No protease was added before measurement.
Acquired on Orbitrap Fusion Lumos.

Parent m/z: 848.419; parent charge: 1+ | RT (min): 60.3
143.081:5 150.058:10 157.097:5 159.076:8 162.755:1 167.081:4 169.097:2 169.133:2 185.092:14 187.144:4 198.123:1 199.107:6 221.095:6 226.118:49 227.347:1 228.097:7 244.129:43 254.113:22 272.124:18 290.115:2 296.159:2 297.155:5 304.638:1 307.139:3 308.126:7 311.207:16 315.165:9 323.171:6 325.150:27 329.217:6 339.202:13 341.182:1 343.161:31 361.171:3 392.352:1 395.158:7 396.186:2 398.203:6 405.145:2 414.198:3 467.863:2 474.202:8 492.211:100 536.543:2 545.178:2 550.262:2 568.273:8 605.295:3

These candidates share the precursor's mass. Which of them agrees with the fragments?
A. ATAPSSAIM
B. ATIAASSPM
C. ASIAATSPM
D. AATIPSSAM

Answer: D

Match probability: 99%
Ions assigned:
* 143.081 = b2
* 150.058 = y1
* 157.097 = int. PS-CO
* 159.076 = int. SA
* 167.081 = int. PS-H2O
* 185.092 = int. PS
* 221.095 = y2
* 244.129 = b3
* 254.113 = int. PSS-H2O
* 272.124 = int. PSS
* 290.115 = y3-H2O
* 308.126 = y3
* 339.202 = b4-H2O
* 343.161 = int. PSSA
* 395.158 = y4
* 474.202 = y5-H2O
* 492.211 = y5
* 605.295 = y6